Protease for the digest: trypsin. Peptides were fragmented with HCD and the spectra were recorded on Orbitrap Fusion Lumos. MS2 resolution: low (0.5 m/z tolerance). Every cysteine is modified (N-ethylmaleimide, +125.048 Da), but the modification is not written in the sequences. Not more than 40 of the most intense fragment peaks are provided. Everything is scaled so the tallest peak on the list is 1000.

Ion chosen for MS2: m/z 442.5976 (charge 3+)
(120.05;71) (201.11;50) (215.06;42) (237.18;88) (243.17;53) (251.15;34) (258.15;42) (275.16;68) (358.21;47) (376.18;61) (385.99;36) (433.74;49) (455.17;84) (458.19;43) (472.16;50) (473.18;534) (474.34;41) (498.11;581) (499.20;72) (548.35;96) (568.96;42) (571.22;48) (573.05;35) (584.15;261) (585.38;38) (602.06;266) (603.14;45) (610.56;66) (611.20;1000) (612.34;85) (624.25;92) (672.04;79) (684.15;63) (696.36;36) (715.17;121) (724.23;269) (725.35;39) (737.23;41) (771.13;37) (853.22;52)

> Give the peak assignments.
[(275.16, "y2 +QK"), (376.18, "y3 +T"), (473.18, "y4 +P"), (237.18, "y4^2+"), (602.06, "y5 +E"), (715.17, "y6 +I"), (472.16, "y8^2+ +DI"), (498.11, "b4"), (611.20, "b5 +I"), (724.23, "b6 +I"), (853.22, "b7 +E"), (455.17, "y4-18"), (584.15, "y5-18"), (474.34, "y4 isotope"), (499.20, "b4 isotope"), (603.14, "y5 isotope"), (612.34, "b5 isotope"), (725.35, "b6 isotope")]

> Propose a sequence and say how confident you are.
RLIDIIEPTQK
Reliability: 99%

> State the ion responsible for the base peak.
Identity of m/z 611.20: b5 - the first 5 residues (RLIDI), charge 1+.